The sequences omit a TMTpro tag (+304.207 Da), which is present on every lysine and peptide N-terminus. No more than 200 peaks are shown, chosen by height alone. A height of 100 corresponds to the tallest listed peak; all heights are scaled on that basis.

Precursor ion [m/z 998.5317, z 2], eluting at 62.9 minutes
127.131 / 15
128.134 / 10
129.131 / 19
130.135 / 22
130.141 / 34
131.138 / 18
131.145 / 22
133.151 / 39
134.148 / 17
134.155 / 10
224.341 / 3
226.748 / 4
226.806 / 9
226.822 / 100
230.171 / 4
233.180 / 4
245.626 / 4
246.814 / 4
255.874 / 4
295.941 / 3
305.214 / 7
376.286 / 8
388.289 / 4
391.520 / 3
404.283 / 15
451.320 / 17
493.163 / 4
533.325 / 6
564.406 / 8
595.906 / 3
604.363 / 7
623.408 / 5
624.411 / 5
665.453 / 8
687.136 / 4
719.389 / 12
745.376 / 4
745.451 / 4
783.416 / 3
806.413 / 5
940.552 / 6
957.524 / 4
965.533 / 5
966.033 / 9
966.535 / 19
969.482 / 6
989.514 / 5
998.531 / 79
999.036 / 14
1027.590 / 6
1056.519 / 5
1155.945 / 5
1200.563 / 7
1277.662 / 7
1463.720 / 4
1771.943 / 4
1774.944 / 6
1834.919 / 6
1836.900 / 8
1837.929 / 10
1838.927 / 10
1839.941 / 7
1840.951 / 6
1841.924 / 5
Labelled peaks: {"451.320": "y1", "564.406": "y2", "665.453": "y3", "940.552": "y6", "1027.590": "y7", "1277.662": "y9", "1463.720": "y11", "404.283": "b1", "533.325": "b2", "604.363": "b3", "719.389": "b4", "806.413": "b5", "969.482": "b6", "1056.519": "b7", "1200.563": "b9", "376.286": "a1", "989.514": "precursor-H2O^2", "998.531": "precursor^2", "305.214": "intact tag", "127.131": "reporter ion", "128.134": "reporter ion", "129.131": "reporter ion", "130.135": "reporter ion", "130.141": "reporter ion", "131.138": "reporter ion", "131.145": "reporter ion", "133.151": "reporter ion", "134.148": "reporter ion", "134.155": "reporter ion", "999.036": "precursor^2+i"}
Proposed peptide: VEADSYSGSMTLK (99%)
Mods: only the fixed ones
Formula: C74[13C]14H144N16[15N]4O29S
Calculated monoisotopic mass: 1995.0480 Da
Share of listed intensity explained: 61%
Bond coverage: 11 of 12
Neutral mass: 1995.049 Da
Residues the ladder does not order: G8-S9

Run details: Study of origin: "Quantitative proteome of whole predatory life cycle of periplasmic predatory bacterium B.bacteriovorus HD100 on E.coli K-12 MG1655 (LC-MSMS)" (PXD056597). The sample is from Bdellovibrio bacteriovorus HD100. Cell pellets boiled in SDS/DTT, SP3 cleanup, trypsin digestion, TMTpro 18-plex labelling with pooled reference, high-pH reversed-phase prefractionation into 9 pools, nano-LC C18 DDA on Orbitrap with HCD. The sample: strain: HD100 and K-12 MG1655; material: cell pellet; genotype: wild type; medium: Ca/HEPES buffer. The digest was prepared with trypsin. What were the spectra measured on? Orbitrap Fusion Lumos.